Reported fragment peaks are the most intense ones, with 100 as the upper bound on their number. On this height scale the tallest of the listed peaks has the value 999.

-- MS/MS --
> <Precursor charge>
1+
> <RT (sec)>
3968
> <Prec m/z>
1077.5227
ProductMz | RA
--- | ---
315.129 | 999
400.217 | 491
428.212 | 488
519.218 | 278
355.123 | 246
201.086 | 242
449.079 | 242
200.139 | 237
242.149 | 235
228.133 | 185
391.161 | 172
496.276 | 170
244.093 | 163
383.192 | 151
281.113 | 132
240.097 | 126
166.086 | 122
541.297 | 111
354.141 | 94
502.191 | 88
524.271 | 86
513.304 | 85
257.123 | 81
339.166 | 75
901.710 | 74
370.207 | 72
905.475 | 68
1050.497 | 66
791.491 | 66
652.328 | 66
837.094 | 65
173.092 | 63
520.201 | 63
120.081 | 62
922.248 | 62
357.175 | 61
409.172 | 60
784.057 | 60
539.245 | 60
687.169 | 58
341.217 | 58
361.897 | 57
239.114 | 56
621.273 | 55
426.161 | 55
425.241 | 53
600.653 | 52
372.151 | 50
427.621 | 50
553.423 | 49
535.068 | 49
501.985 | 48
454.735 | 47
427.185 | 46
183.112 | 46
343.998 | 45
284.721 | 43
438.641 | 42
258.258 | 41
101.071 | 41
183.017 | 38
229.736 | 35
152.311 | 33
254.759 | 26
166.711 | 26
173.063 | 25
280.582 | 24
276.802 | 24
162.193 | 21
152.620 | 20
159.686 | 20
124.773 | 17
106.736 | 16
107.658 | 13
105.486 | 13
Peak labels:
| m/z | ion |
|---|---|
| 101.071 | imm(Q) |
| 120.081 | imm(F) |
| 166.086 | y1 |
| 173.092 | a2 |
| 201.086 | b2 |
| 281.113 | y2 |
| 315.129 | b3 |
| 339.166 | int(ENI-H2O) |
| 341.217 | int(NIL) |
| 357.175 | int(ENI) |
| 370.207 | int(LQQ) |
| 372.151 | int(QQD) |
| 391.161 | y3-H2O |
| 400.217 | a4 |
| 409.172 | y3 |
| 428.212 | b4 |
| 513.304 | a5 |
| 519.218 | y4-H2O |
| 520.201 | y4-NH3 |
| 524.271 | b5-NH3 |
| 541.297 | b5 |
| 652.328 | b6-NH3 |
Candidate sequences:
  AENILQQDF, probability 99%
Modifications: none
Mass error: +1.5 ppm
Explained intensity: 51%
Backbone bonds with an ion: 7 of 8
Source protein: Polyribonucleotide nucleotidyltransferase 1, mitochondrial (PNPT1, Q8TCS8)
Species: Homo sapiens
Precursor neutral mass: 1076.515 Da
Order taken from the database: A1-E2

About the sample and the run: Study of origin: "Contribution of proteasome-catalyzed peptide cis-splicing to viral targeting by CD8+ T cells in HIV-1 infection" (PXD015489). The sample was taken from Homo sapiens. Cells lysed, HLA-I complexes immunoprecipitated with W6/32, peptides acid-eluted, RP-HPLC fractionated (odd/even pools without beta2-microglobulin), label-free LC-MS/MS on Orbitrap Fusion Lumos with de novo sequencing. Sample conditions: strain: C8166; material: T cell line cells; treatment: HIV-1 IIIB infection; extract: HLA class I-bound peptides (W6/32 immunoprecipitation). Protease digestion: not performed. Recorded on Orbitrap Fusion Lumos.